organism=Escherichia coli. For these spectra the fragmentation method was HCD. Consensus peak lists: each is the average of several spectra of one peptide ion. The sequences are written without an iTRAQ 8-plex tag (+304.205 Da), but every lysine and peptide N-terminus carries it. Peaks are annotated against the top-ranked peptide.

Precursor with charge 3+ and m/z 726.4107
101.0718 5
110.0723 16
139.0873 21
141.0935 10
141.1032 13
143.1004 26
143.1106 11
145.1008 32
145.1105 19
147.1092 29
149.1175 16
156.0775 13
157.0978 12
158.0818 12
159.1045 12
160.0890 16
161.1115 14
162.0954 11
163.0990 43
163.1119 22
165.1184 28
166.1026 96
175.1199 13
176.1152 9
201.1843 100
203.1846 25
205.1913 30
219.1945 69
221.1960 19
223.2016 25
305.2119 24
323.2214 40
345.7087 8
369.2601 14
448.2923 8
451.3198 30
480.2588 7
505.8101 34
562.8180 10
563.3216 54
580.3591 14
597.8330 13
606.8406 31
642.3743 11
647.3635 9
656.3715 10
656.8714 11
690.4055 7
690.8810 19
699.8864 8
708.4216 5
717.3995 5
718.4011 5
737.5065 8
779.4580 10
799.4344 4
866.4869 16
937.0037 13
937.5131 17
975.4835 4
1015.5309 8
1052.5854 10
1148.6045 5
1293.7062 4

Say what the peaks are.
101.0718 (immonium Q); 305.2119 (intact tag); 345.7087 (y3-H2O 2+); 369.2601 (b1 2+); 448.2923 (b3 2+); 451.3198 (y1); 505.8101 (b4 2+); 563.3216 (b5 2+); 580.3591 (y2); 597.8330 (b6-H2O 2+); 606.8406 (b6 2+); 647.3635 (b7-H2O 2+); 656.3715 (b7 2+); 656.8714 (b7 2+ isotope); 690.4055 (y3-H2O); 690.8810 (b8-H2O 2+); 699.8864 (b8 2+); 708.4216 (y3); 737.5065 (b1); 779.4580 (y4); 799.4344 (b10 2+); 866.4869 (y5); 1052.5854 (y7); 1293.7062 (b7-H2O)

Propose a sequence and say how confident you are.
KSADDSVSAQEK
Probability correct: 99%

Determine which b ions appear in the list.
b1, b3, b4, b5, b6, b7, b8 and b10.

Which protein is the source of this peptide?
Translation initiation factor IF-2 (infB, P0A705), residues 31 to 42.